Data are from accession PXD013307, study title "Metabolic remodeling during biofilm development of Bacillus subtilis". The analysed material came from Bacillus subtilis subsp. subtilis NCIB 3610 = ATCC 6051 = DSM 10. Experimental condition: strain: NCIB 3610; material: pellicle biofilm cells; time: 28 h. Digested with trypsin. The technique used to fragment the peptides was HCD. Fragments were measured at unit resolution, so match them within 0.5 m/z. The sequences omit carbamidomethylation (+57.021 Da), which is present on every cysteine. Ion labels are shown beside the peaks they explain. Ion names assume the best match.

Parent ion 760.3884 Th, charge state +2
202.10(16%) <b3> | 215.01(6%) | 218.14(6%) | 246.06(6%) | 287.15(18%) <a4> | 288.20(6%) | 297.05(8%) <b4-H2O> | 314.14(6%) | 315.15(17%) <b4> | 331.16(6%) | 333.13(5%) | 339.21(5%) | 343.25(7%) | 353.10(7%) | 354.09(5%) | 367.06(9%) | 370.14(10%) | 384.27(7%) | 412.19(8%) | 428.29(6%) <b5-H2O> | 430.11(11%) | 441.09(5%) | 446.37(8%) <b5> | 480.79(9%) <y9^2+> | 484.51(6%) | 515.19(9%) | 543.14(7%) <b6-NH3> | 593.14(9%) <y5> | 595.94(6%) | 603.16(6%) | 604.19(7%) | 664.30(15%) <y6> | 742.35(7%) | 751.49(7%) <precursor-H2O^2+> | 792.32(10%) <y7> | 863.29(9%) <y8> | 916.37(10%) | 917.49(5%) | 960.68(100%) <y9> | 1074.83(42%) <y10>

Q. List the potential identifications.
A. SGGLMNPAQASAFIR (secure)

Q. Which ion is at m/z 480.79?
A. m/z 480.79 is assigned as y9^2+, that is, the last 9 residues (PAQASAFIR), charge 2+.